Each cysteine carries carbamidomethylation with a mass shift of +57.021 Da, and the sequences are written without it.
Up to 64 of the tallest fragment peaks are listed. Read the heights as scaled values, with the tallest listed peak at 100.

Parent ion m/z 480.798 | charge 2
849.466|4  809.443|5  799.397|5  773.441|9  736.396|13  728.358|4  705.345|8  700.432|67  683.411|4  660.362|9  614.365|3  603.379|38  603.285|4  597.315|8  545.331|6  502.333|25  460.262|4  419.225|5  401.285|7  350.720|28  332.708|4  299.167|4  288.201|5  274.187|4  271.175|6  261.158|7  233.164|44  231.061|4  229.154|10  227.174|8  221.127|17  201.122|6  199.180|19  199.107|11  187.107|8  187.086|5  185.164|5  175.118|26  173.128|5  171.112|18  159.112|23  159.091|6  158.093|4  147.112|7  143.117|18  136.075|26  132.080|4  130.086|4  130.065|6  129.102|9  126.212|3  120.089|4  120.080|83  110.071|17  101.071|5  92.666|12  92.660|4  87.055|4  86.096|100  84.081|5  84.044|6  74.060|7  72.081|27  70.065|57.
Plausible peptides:
1. LFPTTLIR [high, 99%]
Molecular formula: C46H77N11O11
Monoisotopic mass: 959.5804 Da
Explained intensity: 62%
Backbone bonds with an ion: 6 of 7
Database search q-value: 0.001
Measured neutral mass: 959.581 Da
Cleavage: one end was not made by the enzyme
Order not fixed by the main ion series: L1-F2
Fragment assignments: 175.118 [y1], 288.201 [y2], 401.285 [y3], 502.333 [y4], 603.379 [y5], 700.432 [y6], 350.720 [y6^2], 261.158 [b2], 158.093 [y1-NH3], 271.175 [y2-NH3], 683.411 [y6-NH3], 233.164 [a2], 171.112 [PT-CO internal], 199.107 [PT internal], 199.180 [LI-CO internal], 227.174 [LI internal], 70.065 [immonium P], 74.060 [immonium T], 86.096 [immonium L/I], 120.080 [immonium F]

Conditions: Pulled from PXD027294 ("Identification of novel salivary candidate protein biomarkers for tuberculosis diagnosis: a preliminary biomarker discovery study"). Species sampled: Homo sapiens. The sample: material: saliva. Proteins were proteolysed with trypsin. How were the spectra acquired? On Q Exactive, using HCD.